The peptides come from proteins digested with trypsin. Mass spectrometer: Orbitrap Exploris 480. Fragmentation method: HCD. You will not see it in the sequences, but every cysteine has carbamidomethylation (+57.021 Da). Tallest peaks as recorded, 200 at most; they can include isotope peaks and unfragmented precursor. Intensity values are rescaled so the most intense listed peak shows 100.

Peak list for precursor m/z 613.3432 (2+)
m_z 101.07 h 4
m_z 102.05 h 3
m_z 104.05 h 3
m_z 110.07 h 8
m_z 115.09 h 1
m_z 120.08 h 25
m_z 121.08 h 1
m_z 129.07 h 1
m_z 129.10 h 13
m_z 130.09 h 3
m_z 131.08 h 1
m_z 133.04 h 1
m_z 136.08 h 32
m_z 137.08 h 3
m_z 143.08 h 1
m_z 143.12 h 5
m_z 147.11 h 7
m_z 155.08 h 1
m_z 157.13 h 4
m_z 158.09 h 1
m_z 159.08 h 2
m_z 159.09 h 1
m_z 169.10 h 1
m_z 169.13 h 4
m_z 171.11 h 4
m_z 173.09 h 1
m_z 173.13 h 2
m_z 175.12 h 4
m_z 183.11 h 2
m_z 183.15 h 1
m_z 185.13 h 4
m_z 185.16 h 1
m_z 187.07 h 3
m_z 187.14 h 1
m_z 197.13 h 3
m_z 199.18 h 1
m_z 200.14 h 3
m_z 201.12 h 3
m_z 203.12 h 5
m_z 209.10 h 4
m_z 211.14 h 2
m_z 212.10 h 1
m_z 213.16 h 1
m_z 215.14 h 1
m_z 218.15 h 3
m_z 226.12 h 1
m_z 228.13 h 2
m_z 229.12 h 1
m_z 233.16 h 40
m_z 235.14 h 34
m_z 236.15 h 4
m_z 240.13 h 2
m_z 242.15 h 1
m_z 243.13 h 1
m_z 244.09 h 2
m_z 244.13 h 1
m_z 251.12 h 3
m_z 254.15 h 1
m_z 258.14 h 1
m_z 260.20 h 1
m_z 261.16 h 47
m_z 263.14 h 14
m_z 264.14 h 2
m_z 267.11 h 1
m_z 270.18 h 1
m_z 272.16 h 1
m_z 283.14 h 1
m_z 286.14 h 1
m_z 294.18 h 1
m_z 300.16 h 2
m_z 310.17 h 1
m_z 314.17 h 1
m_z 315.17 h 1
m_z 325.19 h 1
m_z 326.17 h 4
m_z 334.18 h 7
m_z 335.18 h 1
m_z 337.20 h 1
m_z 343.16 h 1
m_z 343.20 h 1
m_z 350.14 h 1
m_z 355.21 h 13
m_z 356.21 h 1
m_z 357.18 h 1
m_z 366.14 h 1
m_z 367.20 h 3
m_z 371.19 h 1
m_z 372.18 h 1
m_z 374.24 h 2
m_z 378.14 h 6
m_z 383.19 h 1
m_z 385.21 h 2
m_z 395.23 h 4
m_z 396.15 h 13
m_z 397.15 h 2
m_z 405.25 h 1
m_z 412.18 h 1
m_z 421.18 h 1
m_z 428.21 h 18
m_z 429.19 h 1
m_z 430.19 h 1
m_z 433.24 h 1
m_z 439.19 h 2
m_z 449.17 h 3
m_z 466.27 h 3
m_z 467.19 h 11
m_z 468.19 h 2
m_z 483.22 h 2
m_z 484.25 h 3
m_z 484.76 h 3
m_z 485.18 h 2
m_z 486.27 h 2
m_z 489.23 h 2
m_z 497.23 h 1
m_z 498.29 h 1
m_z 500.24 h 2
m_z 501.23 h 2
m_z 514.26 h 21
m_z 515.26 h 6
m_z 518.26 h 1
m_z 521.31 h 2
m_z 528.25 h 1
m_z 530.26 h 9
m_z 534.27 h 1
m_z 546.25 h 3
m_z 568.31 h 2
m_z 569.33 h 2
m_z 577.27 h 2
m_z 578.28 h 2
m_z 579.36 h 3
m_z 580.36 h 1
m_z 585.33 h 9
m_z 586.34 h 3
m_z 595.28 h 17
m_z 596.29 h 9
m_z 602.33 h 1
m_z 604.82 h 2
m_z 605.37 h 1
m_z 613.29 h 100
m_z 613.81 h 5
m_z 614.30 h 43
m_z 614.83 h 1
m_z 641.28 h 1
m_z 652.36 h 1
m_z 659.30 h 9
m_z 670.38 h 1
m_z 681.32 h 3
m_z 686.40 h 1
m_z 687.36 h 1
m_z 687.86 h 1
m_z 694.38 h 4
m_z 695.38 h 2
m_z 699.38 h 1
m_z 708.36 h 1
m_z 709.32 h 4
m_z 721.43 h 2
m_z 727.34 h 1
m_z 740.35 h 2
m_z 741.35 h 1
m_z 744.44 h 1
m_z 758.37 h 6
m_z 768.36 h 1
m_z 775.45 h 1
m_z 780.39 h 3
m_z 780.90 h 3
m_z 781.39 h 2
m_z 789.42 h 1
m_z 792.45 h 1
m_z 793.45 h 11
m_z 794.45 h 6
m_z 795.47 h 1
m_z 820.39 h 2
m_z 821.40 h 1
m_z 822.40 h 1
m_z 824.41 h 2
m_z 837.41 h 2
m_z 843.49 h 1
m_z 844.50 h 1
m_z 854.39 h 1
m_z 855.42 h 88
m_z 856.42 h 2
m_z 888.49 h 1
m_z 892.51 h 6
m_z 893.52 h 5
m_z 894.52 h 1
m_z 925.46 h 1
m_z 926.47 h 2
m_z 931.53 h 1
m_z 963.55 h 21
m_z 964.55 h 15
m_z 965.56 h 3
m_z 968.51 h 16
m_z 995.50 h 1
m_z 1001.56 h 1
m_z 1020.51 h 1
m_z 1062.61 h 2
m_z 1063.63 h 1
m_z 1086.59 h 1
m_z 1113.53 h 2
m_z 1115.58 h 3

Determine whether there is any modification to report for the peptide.
No, there is none to report.

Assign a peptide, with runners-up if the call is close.
YVAVVDIATFK (almost certain)

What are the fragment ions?
mz,ion
235.14,a2
136.08,immonium Y
120.08,immonium F
963.55,y9
964.55,y9 M+1
263.14,b2
129.10,y1-H2O
793.45,y7
334.18,b3
147.11,y1
794.45,y7 M+1
892.51,y8
893.52,y8 M+1
694.38,y6
236.15,a2 M+1
395.23,y3
466.27,y4
965.56,y9 M+2
137.08,immonium Y M+1
130.09,y1-NH3
385.21,internal AVVD
264.14,b2 M+1
300.16,internal DIA
695.38,y6 M+1
1062.61,y10
294.18,y2
314.17,internal VVD
335.18,b3 M+1
121.08,immonium F M+1
433.24,b4
894.52,y8 M+2
270.18,internal VAV
Another precursor seems to contribute: AATPGAVILQQFDNPANPAMHER [z=4] - b2 143.08, y1 175.12, b3 244.13, b7 568.31, y6 740.35, y7 854.39